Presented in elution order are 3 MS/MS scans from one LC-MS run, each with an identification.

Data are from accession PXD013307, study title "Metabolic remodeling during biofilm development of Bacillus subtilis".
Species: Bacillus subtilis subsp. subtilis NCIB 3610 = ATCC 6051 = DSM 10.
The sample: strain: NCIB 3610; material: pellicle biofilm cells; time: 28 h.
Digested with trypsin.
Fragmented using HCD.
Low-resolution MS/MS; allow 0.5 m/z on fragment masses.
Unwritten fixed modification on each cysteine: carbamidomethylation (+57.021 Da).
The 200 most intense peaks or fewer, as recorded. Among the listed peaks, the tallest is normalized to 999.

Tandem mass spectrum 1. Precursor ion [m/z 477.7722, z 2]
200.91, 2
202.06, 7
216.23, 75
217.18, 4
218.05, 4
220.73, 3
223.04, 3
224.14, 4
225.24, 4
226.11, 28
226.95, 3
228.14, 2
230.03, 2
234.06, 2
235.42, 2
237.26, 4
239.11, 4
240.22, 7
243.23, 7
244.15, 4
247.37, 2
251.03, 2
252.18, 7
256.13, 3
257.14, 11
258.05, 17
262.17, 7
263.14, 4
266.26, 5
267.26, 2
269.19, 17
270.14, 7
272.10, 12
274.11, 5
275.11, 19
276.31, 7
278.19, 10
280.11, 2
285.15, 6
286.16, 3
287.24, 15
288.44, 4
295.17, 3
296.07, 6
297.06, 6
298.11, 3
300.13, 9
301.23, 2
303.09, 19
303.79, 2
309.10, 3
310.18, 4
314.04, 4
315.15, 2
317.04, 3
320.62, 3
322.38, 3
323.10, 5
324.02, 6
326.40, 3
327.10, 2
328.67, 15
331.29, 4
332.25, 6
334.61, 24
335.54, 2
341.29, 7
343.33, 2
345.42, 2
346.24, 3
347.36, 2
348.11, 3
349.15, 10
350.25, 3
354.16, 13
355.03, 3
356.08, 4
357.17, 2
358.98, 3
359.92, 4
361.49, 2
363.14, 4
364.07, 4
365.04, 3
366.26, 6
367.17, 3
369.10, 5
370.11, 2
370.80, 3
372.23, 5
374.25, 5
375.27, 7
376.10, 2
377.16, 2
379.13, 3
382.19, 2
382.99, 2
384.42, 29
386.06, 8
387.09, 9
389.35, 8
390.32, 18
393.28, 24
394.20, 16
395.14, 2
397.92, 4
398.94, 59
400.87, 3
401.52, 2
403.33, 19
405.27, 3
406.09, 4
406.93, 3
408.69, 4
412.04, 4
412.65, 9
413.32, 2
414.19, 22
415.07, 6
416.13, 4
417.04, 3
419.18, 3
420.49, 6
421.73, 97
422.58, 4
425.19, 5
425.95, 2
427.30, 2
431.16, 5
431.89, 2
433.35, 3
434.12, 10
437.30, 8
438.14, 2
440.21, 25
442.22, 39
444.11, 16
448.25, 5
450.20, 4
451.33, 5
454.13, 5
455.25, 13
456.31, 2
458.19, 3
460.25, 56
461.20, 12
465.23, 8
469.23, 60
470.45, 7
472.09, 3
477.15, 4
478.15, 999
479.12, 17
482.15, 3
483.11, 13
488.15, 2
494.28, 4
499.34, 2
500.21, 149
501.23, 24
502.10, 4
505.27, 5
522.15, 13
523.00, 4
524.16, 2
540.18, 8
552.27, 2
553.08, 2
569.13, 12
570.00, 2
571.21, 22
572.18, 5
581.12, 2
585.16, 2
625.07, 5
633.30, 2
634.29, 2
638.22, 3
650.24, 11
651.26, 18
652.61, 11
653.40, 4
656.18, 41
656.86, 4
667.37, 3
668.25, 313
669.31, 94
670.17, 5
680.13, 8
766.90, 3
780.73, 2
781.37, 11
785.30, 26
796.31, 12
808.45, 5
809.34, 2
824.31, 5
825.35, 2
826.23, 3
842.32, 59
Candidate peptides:
1) ASKPAPQQK, 99%
Backbone bonds with an ion: 6 of 8
Measured neutral mass: 953.530 Da
Peptide ends: one end was not made by the enzyme
Annotated peaks: 668.25 -> y6; 500.21 -> y4; 669.31 -> y6 13C; 398.94 -> y7++; 442.22 -> y8++; 501.23 -> y4 13C; 571.21 -> y5; 275.11 -> y2; 269.19 -> b3-H2O; 287.24 -> b3; 455.25 -> b5; 796.31 -> y7; 257.14 -> y2-H2O; 572.18 -> y5 13C; 456.31 -> b5 13C

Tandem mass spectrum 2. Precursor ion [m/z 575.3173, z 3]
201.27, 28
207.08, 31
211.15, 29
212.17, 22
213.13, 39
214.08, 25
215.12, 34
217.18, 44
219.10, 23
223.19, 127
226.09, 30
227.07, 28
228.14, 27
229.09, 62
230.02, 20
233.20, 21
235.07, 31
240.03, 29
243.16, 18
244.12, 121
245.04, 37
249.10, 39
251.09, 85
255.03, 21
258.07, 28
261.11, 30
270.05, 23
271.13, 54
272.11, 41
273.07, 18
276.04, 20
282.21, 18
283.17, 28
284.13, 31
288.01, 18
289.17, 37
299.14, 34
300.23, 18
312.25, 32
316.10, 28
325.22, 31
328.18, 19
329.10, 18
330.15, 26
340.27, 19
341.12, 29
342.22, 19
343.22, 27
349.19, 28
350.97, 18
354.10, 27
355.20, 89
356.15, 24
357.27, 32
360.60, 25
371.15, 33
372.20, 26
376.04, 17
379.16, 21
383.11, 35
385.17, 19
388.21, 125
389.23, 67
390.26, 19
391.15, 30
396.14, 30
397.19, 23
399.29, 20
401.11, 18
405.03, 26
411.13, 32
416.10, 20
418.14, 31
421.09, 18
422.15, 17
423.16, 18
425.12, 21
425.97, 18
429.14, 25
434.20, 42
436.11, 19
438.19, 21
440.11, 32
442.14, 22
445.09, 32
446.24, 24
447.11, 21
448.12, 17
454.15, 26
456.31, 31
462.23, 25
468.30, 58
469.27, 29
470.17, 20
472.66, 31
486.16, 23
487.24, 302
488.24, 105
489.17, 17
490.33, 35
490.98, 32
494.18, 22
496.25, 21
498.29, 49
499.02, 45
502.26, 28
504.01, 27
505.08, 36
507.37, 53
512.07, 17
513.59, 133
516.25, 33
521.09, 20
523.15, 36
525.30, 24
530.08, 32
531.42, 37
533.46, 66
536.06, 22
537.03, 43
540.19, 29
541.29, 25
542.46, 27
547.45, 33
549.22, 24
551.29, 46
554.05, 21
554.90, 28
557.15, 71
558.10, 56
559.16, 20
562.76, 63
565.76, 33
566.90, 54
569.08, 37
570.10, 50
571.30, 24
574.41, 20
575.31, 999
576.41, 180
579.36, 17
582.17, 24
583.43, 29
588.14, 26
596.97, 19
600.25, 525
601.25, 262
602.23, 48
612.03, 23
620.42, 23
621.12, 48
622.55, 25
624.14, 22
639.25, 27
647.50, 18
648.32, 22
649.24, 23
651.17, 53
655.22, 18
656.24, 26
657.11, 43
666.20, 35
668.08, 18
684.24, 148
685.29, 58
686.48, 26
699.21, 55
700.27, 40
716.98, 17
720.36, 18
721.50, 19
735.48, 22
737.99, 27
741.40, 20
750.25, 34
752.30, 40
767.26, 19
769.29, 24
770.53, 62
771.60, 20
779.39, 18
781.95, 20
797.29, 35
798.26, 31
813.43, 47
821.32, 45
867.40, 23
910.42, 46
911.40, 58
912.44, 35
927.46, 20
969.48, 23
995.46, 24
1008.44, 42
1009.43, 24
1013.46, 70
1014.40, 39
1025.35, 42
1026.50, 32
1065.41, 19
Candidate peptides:
1) PAADLTDLNNVIVVNR, 99%
Backbone bonds with an ion: 9 of 15
Measured neutral mass: 1722.930 Da
Annotated peaks: 600.25 -> y5; 487.24 -> y4; 601.25 -> y5 13C; 684.24 -> b7; 513.59 -> b10++; 388.21 -> y3; 244.12 -> y4++; 488.24 -> y4 13C; 355.20 -> b4; 562.76 -> b11++; 468.30 -> b5; 685.29 -> b7 13C; 911.40 -> b9; 699.21 -> y6; 271.13 -> y2-H2O; 813.43 -> y7; 551.29 -> b6-H2O; 912.44 -> b9 13C; 356.15 -> b4 13C; 927.46 -> y8

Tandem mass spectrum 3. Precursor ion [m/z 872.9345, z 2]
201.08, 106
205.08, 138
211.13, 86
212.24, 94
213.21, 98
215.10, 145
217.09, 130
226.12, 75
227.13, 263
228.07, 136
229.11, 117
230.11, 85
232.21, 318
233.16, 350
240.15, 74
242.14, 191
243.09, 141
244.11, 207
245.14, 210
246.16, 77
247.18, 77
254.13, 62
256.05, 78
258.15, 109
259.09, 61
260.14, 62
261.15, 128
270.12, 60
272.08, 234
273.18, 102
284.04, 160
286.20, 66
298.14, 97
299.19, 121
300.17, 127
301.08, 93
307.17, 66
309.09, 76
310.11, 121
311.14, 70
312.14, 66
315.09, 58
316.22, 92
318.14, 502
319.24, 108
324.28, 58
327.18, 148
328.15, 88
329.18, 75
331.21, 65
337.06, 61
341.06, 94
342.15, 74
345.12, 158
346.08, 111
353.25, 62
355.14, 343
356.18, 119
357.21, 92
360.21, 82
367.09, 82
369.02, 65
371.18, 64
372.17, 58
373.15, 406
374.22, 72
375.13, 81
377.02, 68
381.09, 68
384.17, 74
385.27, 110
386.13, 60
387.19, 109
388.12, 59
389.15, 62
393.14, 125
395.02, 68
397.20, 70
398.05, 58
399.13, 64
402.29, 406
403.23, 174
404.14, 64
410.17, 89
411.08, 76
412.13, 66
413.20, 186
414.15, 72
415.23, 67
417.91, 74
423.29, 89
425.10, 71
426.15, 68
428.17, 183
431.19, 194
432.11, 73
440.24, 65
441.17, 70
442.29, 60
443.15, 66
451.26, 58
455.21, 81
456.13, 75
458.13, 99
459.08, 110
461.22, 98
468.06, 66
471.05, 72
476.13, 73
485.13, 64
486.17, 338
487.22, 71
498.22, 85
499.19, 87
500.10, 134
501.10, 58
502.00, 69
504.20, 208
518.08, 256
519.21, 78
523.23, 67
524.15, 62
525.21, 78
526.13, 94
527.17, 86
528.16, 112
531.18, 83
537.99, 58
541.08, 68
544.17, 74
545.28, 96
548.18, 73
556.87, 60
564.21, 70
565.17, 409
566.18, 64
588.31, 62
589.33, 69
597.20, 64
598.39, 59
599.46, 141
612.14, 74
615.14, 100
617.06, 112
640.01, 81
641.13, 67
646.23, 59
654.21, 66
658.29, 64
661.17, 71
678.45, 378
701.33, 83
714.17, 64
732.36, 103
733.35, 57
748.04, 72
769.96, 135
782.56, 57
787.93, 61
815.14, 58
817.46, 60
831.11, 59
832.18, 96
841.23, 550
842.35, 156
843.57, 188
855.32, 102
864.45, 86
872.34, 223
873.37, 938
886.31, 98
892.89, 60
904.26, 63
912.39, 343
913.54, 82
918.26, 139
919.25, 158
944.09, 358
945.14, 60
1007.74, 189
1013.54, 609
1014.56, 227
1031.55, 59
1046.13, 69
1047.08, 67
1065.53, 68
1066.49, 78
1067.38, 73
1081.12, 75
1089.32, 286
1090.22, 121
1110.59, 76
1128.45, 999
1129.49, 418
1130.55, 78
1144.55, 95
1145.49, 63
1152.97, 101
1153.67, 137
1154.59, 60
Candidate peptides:
1) N(deam)GVTMLDTAYIYGIGR, 98%
Backbone bonds with an ion: 11 of 15
Measured neutral mass: 1743.854 Da
Annotated peaks: 1128.45 -> y10; 1013.54 -> y9; 841.23 -> y7; 1129.49 -> y10 13C; 565.17 -> y5; 373.15 -> b4; 402.29 -> y4; 678.45 -> y6; 912.39 -> y8; 355.14 -> b4-H2O; 486.17 -> b5-H2O; 232.21 -> y2; 272.08 -> b3; 1014.56 -> y9 13C; 504.20 -> b5; 244.11 -> a3; 345.12 -> y3 or a4; 842.35 -> y7 13C; 327.18 -> y3-H2O; 215.10 -> y2-NH3; 732.36 -> b7; 886.31 -> b9-H2O; 913.54 -> y8 13C; 374.22 -> b4 13C; 589.33 -> a6; 566.18 -> y5 13C; 254.13 -> b3-H2O; 733.35 -> b7 13C